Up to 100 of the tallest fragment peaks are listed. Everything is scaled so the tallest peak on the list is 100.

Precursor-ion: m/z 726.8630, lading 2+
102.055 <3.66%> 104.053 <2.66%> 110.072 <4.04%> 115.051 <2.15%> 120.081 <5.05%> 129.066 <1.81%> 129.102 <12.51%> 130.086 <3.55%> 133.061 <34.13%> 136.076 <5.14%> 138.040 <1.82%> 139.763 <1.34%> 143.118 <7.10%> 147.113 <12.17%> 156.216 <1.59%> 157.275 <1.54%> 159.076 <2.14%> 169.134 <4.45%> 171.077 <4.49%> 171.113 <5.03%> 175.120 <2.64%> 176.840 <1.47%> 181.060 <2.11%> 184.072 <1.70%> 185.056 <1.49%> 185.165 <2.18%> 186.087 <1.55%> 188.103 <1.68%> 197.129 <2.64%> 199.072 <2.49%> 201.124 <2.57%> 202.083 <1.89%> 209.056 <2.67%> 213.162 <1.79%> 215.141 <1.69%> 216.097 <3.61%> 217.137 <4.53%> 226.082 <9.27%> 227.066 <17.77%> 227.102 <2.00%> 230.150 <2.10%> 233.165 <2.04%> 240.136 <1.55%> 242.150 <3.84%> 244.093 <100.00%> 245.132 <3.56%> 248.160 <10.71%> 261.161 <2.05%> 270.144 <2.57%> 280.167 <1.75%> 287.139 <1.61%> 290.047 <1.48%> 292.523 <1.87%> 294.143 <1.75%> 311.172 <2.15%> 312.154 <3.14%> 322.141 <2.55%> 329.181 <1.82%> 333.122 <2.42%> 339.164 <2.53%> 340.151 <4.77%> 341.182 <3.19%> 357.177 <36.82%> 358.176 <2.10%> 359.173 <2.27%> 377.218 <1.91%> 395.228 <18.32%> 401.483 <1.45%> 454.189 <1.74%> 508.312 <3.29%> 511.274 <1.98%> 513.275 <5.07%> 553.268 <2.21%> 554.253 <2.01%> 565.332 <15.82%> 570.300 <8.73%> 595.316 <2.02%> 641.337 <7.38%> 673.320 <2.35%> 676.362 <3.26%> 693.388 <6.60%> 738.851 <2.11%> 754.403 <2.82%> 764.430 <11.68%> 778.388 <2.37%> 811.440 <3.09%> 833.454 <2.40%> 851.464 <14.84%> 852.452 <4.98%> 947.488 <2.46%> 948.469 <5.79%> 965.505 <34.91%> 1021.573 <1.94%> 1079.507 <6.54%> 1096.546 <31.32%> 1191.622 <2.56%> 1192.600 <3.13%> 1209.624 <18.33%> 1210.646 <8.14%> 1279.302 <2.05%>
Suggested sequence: DQLMNSAQGLFTK
Chance of being right: 99%
Modified residues: none
Molecular formula: C62H101N17O21S
Theoretical neutral mass: 1451.7079 Da
Precursor error: +2.5 ppm
Intensity explained: 70%
Bonds covered: 11 of 12
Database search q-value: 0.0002
Protein: Chaperone protein DnaK (dnaK, B0ME07)
Residues: 570-582
Species: Anaerostipes caccae
Neutral mass: 1451.711 Da
Residues whose order the peaks leave open: D1-Q2
Fragment annotation:
* 147.113 = y(1)
* 248.160 = y(2)
* 395.228 = y(3)
* 508.312 = y(4)
* 565.332 = y(5)
* 693.388 = y(6)
* 764.430 = y(7)
* 851.464 = y(8)
* 965.505 = y(9)
* 1096.546 = y(10)
* 1209.624 = y(11)
* 244.093 = b(2)
* 357.177 = b(3)
* 129.102 = y(1)-H2O
* 130.086 = y(1)-NH3
* 230.150 = y(2)-H2O
* 377.218 = y(3)-H2O
* 676.362 = y(6)-NH3
* 833.454 = y(8)-H2O
* 947.488 = y(9)-H2O
* 948.469 = y(9)-NH3
* 1191.622 = y(11)-H2O
* 1192.600 = y(11)-NH3
* 226.082 = b(2)-H2O
* 227.066 = b(2)-NH3
* 339.164 = b(3)-H2O
* 340.151 = b(3)-NH3
* 216.097 = a(2)
* 329.181 = a(3)
* 143.118 = internal GL-CO
* 159.076 = internal SA
* 171.113 = internal GL
* 184.072 = internal NS-H2O
* 186.087 = internal QG
* 202.083 = internal NS
* 217.137 = internal LM-CO
* 233.165 = internal LF-CO
* 242.150 = internal QL
* 245.132 = internal LM
* 261.161 = internal LF
* 333.122 = internal MNS
* 359.173 = internal LMN
* 104.053 = imm(M)
* 120.081 = imm(F)

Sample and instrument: The study's record names Anaerostipes caccae and Pseudoramibacter alactolyticus. Conditions of this sample: material: cells; time: mid-exponential phase. Proteins were proteolysed with trypsin. The peptide ions were fragmented by HCD; the mass spectrometer was Q Exactive.